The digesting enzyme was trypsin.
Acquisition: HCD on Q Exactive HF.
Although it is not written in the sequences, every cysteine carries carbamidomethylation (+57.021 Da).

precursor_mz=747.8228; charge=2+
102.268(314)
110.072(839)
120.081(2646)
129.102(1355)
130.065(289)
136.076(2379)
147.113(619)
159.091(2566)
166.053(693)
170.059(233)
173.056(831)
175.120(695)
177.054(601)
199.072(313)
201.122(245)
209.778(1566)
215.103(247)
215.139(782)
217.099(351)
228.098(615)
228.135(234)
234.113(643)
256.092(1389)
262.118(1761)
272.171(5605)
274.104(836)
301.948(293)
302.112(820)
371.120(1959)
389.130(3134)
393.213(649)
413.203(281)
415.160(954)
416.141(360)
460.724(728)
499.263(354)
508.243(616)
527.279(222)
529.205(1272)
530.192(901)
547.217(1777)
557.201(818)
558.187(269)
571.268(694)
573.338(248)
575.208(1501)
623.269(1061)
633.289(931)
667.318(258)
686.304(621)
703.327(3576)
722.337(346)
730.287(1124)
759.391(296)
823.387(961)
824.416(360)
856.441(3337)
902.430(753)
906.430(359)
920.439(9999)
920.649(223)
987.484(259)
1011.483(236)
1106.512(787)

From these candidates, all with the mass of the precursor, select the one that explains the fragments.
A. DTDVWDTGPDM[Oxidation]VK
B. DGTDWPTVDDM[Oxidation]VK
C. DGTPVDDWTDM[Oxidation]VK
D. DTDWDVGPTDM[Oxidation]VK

It's B: DGTDWPTVDDM[Oxidation]VK.

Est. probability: 0.99
Peak assignments: 920.44 (y8) | 856.44 (y8-CH4SO) | 389.13 (b4) | 159.09 (W immonium) | 371.12 (b4-H2O) | 547.22 (a5) | 575.21 (b5) | 256.09 (b3-H2O) | 129.10 (y1-H2O) | 623.27 (y5) | 823.39 (y7) | 274.10 (b3) | 173.06 (b2) | 302.11 (internal DW) | 557.20 (b5-H2O) | 1106.51 (y9) | 902.43 (y8-H2O) | 460.72 (y8++) | 393.21 (y3) | 147.11 (y1) | 508.24 (y4) | 722.34 (y6) | 759.39 (y7-CH4SO) | 413.20 (internal PTVD) | 215.10 (internal VD) | 201.12 (internal TV)